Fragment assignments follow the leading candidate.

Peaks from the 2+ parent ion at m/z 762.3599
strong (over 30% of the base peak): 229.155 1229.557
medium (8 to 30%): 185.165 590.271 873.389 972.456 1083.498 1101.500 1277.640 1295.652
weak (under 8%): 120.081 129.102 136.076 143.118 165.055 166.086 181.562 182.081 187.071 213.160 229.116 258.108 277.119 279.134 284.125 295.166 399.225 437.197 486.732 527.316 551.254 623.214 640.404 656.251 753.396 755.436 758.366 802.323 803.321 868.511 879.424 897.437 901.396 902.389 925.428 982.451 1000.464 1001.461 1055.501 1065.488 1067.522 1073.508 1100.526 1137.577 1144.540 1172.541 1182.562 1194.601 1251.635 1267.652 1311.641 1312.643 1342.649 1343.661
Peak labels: 182.081 -> y1, 295.166 -> y2, 590.271 -> b5, 758.366 -> b7, 873.389 -> b8, 437.197 -> b8++, 972.456 -> b9, 486.732 -> b9++, 1101.500 -> b10, 551.254 -> b10++, 1172.541 -> b11, 1229.557 -> b12, 1342.649 -> b13, 1083.498 -> b10-H2O, 1073.508 -> a10, 1144.540 -> a11, 258.108 -> internal EAG, 284.125 -> internal PAD, 120.081 -> imm(F), 136.076 -> imm(Y), 1343.661 -> b13 isotope
First choice: RDGFNPADVEAGLY (very high, 99%)
Precursor error: +0.0 ppm
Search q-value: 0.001
Species: Homo sapiens
Neutral mass: 1522.705 Da
Order not fixed by the main ion series: R1-N5, P6-A7

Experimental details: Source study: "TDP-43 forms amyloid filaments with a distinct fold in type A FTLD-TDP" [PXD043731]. The specimen is from Homo sapiens. The protease used was chymotrypsin. Data were collected with HCD fragmentation on Orbitrap Eclipse.